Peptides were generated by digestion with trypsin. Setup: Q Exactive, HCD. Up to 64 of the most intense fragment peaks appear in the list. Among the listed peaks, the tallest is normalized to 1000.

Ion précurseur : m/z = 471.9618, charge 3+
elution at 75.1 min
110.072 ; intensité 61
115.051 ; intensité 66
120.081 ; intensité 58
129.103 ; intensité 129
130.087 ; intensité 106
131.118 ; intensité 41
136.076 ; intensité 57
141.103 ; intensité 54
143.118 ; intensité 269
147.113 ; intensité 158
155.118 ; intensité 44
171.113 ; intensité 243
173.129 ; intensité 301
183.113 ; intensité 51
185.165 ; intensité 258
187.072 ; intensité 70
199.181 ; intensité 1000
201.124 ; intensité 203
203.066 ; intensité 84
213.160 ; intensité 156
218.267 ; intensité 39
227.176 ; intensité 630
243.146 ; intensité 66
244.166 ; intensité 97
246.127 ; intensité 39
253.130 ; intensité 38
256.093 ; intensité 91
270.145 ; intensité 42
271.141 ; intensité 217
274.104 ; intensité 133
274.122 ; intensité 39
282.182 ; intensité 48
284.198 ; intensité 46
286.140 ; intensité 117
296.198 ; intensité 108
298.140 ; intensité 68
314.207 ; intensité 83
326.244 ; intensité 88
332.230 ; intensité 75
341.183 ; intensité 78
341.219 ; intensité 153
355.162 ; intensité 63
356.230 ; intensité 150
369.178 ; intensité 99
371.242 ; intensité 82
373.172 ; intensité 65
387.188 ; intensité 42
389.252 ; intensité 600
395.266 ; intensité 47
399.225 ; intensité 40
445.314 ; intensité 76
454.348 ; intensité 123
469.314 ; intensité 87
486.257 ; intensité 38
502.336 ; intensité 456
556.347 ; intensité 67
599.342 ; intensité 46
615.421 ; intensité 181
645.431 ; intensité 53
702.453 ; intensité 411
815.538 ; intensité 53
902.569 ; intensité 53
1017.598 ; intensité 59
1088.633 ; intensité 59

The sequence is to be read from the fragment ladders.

Precursor (3+) at m/z 471.9618: neutral mass 1412.864 Da.

Reading from the C-terminal end, the y series starts at water plus a proton (19.018):
y1 147.113: +128.095 = K
y? 389.252: +242.139 = tentatively E + L/I, or K + N, order unknown
y? 502.336: +113.084 = L/I
y? 615.421: +113.085 = L/I
y? 702.453: +87.032 = S
y? 815.538: +113.085 = L/I
y? 902.569: +87.031 = S
y? 1017.598: +115.029 = D
y? 1088.633: +71.035 = A
From the last y ion up to MH+: 325.24 = a stretch that the mass alone does not identify

b series, N-terminal residue first, counted from a proton (1.007):
b2 227.176: +226.169 = perhaps L/I + L/I
b3 326.244: +99.068 = V
b? 599.342: +273.098 = tentatively C(+57.02) + L/I, or S + W, order unknown

Together the steps give [226.169]VADSLSLL[242.139]K, with each open stretch written as its mass. Leu and Ile weigh the same, so both are written L.

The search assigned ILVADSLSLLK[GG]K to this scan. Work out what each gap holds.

- IL: calculated 226.168, observed 226.169
- K[GG]: calculated 242.138, observed 242.139
Whole peptide: calculated 1412.860 Da, measured 1412.864.

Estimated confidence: 0.99
Labelled peaks: 129.103 (y1-H2O); 130.087 (y1-NH3); 143.118 (VA-CO internal); 147.113 (y1); 171.113 (VA internal); 173.129 (SL-CO internal); 183.113 (SL-H2O internal); 185.165 (LV-CO internal); 187.072 (AD internal); 199.181 (a2); 201.124 (SL internal); 203.066 (DS internal); 213.160 (LV internal); 227.176 (b2); 256.093 (ADS-H2O internal); 274.104 (ADS internal); 284.198 (LVA internal); 286.140 (VAD internal); 296.198 (LSL-H2O internal); 314.207 (LSL internal); 326.244 (b3); 356.230 (LK[GG] internal); 371.242 (y2-H2O); 373.172 (VADS internal); 387.188 (ADSL internal); 389.252 (y2); 399.225 (LVAD internal); 469.314 (LLK[GG] internal); 502.336 (y3); 556.347 (SLLK[GG] internal); 599.342 (b6); 615.421 (y4); 702.453 (y5); 815.538 (y6); 902.569 (y7); 1017.598 (y8); 1088.633 (y9)